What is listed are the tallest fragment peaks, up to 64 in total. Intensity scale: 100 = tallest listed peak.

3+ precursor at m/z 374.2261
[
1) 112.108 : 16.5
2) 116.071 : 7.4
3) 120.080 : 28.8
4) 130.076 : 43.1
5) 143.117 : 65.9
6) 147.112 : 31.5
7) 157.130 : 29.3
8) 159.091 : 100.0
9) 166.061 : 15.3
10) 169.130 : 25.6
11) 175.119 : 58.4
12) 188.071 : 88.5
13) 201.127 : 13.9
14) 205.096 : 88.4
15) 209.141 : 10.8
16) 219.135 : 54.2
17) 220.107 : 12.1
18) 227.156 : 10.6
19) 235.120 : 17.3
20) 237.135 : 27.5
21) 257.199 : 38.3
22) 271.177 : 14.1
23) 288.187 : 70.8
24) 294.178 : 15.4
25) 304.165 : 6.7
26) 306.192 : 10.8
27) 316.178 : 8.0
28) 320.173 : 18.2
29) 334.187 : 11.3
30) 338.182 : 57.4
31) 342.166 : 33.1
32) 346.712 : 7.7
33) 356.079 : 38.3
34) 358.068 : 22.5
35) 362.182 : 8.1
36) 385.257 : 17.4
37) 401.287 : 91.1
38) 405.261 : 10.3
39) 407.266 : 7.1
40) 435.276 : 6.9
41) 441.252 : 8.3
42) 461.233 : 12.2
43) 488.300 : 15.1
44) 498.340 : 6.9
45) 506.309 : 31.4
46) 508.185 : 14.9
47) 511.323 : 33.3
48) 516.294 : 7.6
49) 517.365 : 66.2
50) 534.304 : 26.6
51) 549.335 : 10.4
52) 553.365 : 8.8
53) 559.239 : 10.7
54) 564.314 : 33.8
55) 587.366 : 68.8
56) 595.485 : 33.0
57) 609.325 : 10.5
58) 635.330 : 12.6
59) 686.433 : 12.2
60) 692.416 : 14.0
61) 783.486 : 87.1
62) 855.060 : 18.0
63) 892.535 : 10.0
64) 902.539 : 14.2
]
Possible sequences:
1) TVHPVWLLR	0.99
Elemental formula: C54H85N15O11
Calculated monoisotopic mass: 1119.6553 Da
Precursor error: +1.0 ppm
Backbone bonds with an ion: 5 of 8
Order taken from the database: T1-H3
Fragment matches:
[
1) 112.108 : 16.5 unassigned
2) 116.071 : 7.4 unassigned
3) 120.080 : 28.8 unassigned
4) 130.076 : 43.1 unassigned
5) 143.117 : 65.9 unassigned
6) 147.112 : 31.5 unassigned
7) 157.130 : 29.3 unassigned
8) 159.091 : 100.0 imm(W)
9) 166.061 : 15.3 unassigned
10) 169.130 : 25.6 unassigned
11) 175.119 : 58.4 y1
12) 188.071 : 88.5 unassigned
13) 201.127 : 13.9 unassigned
14) 205.096 : 88.4 unassigned
15) 209.141 : 10.8 unassigned
16) 219.135 : 54.2 unassigned
17) 220.107 : 12.1 unassigned
18) 227.156 : 10.6 unassigned
19) 235.120 : 17.3 unassigned
20) 237.135 : 27.5 unassigned
21) 257.199 : 38.3 unassigned
22) 271.177 : 14.1 y2-NH3
23) 288.187 : 70.8 unassigned
24) 294.178 : 15.4 unassigned
25) 304.165 : 6.7 unassigned
26) 306.192 : 10.8 unassigned
27) 316.178 : 8.0 unassigned
28) 320.173 : 18.2 b3-H2O
29) 334.187 : 11.3 internal VHP
30) 338.182 : 57.4 b3
31) 342.166 : 33.1 unassigned
32) 346.712 : 7.7 unassigned
33) 356.079 : 38.3 unassigned
34) 358.068 : 22.5 unassigned
35) 362.182 : 8.1 unassigned
36) 385.257 : 17.4 unassigned
37) 401.287 : 91.1 y3
38) 405.261 : 10.3 unassigned
39) 407.266 : 7.1 unassigned
40) 435.276 : 6.9 unassigned
41) 441.252 : 8.3 unassigned
42) 461.233 : 12.2 unassigned
43) 488.300 : 15.1 unassigned
44) 498.340 : 6.9 unassigned
45) 506.309 : 31.4 a5
46) 508.185 : 14.9 unassigned
47) 511.323 : 33.3 unassigned
48) 516.294 : 7.6 b5-H2O
49) 517.365 : 66.2 unassigned
50) 534.304 : 26.6 b5
51) 549.335 : 10.4 unassigned
52) 553.365 : 8.8 unassigned
53) 559.239 : 10.7 unassigned
54) 564.314 : 33.8 unassigned
55) 587.366 : 68.8 y4
56) 595.485 : 33.0 unassigned
57) 609.325 : 10.5 unassigned
58) 635.330 : 12.6 unassigned
59) 686.433 : 12.2 y5
60) 692.416 : 14.0 unassigned
61) 783.486 : 87.1 y6
62) 855.060 : 18.0 unassigned
63) 892.535 : 10.0 unassigned
64) 902.539 : 14.2 unassigned
]

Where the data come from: The protease here was trypsin.